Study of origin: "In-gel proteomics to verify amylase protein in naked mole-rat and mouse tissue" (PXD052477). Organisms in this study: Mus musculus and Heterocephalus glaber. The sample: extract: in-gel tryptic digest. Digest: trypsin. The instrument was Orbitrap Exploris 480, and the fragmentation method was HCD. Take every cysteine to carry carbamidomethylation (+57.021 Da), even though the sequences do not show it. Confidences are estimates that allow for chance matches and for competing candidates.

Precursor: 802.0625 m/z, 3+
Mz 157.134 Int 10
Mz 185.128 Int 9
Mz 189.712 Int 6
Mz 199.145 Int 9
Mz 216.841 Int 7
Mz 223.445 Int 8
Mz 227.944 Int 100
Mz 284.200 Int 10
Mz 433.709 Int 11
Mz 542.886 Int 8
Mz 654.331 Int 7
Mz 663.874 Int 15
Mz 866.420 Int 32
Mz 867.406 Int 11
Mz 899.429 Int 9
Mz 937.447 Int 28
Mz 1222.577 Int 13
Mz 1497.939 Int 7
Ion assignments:
y7 866.42
y8 937.45
y11 1222.58
y7(2+) 433.71
b3 284.20
a2 157.13
b2 185.13
y5 654.33
Best match: AIVAGDEVAQEVDAVAPDCSFLK
ID confidence: very likely, 90%
PTMs: only the fixed ones; Explained intensity: 40%; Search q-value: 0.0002; From protein: Acyl-coenzyme A synthetase ACSM2, mitochondrial (Acsm2, Q8K0L3); Taxon: Mus musculus